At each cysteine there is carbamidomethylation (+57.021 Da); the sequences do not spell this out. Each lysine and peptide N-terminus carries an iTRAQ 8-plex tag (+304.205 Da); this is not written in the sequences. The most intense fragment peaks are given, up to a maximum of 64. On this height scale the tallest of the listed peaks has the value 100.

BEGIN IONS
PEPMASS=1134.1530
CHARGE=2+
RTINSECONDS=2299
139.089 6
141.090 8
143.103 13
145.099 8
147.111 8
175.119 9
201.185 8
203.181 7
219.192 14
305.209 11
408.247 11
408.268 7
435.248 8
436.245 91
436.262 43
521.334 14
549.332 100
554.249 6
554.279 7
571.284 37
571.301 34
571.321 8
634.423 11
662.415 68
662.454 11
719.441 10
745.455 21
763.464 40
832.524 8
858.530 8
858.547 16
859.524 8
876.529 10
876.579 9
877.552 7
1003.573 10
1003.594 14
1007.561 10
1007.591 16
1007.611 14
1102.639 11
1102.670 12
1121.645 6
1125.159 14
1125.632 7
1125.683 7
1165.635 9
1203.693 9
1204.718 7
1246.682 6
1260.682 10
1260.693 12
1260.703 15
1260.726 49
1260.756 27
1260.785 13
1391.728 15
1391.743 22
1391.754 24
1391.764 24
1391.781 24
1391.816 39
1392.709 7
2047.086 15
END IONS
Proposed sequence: MLITIMGTVKPNANR, probability 99%
Modified residues: only the fixed ones
Calculated monoisotopic mass: 2266.3115 Da
Precursor error: -8.8 ppm
Intensity explained: 49%
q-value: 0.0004
Source protein: Galectin-3 (Lgals3, P16110)
Residues: 144-158
Species: Mus musculus
Observed mass: 2266.291 Da
Stretches of unproven order: P11-N14
Marked peaks:
175.119	y1
571.301	y5
1003.594	y6
1102.670	y7
1203.693	y8
1260.726	y9
1391.781	y10
436.245	b1
549.332	b2
662.415	b3
763.464	b4
1007.591	b6
554.279	y5-NH3
745.455	b4-H2O
858.547	b5-H2O
521.334	a2
634.423	a3
1125.159	p-H2O++
1125.632	p-NH3++

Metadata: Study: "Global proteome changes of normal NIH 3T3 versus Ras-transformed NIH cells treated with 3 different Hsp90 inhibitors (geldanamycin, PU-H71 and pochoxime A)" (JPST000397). This one is from Mus musculus. The sample: material: cultured fibroblast cells; time: 24 h treatment; medium: DMEM with 10% fetal bovine serum; mixed in run: normal NIH-3T3 and Ras-transformed NIH-3T3 cells treated with vehicle (DMSO), geldanamycin, PU-H71 or pochoxime A. Digestion: trypsin. These spectra were measured on TripleTOF 5600.